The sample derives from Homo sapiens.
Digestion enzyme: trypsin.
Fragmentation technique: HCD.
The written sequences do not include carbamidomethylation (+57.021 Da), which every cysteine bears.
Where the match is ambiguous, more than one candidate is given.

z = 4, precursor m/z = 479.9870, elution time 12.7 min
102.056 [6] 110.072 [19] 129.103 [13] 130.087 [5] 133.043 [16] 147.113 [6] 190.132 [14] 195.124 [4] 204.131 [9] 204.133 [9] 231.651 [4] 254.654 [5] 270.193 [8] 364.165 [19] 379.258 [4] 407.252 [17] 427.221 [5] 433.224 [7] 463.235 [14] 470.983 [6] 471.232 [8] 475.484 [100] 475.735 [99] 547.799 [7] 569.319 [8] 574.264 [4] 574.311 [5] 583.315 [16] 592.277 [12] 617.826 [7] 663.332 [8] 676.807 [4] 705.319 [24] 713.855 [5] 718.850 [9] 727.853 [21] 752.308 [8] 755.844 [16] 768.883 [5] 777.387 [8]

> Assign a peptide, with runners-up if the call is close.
{"RLHTGERPFACEVCGK": "99%"}

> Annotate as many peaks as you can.
precursor-H2O++++ 475.484, precursor-NH3++++ 475.735, y12++ 705.319, b12++ 727.853, y3 364.165, imm. H 110.072, b3 407.252, b10++ 583.315, imm. C(cam) 133.043, y13++ 755.844, y4 463.235, y1-H2O 129.103, y5 592.277, y2 204.133, b3++ 204.131, b12-H2O++ 718.850, y6 752.308, b13++ 777.387, b11++ 663.332, b2 270.193, b9++ 547.799, y1 147.113, imm. E 102.056, b10-H2O++ 574.311, b4++ 254.654, y1-NH3 130.087, y11++ 676.807, a3 379.258, y5-H2O 574.264, b3-H2O++ 195.124

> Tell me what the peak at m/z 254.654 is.
For m/z 254.654, the assignment is b4++: the first 4 residues (RLHT), charge 2+.